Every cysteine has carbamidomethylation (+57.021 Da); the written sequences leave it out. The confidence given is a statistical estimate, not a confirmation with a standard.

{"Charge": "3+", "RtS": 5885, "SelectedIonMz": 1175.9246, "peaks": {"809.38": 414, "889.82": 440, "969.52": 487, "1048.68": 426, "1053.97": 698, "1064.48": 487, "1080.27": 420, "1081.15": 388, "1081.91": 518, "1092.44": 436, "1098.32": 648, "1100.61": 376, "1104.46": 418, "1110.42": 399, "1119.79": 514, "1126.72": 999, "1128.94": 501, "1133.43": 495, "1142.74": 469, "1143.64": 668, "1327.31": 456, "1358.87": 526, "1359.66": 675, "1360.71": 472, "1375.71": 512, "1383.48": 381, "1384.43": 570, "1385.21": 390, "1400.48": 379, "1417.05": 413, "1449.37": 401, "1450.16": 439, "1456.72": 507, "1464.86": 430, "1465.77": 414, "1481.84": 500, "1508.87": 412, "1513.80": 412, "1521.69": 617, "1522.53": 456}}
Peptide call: GIDFK(+4)EDGNILGHK(+4)LEYNYNSHNVYIM(ox)ADK(+4), 0.60
Neutral mass: 3524.752 Da
Identified fragments: 1110.42 [y9+] | 1359.66 [y23++] | 1417.05 [y24++] | 809.38 [b7+] | 969.52 [b17++] | 1521.69 [b26++]

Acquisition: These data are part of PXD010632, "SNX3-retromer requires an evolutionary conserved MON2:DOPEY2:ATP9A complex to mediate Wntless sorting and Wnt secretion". Sampled organism(s): Homo sapiens. Recorded for this sample: strain: RPE-1; material: cell lysate; extract: GFP nanotrap immunoprecipitation; silac channels: GFP (light), GFP-SNX3 (medium), GFP-SNX12 (heavy). Digested with trypsin. The measurements used LTQ Orbitrap Velos as the mass spectrometer and CID for fragmentation. The fragment scans are low resolution (about ±0.5 m/z).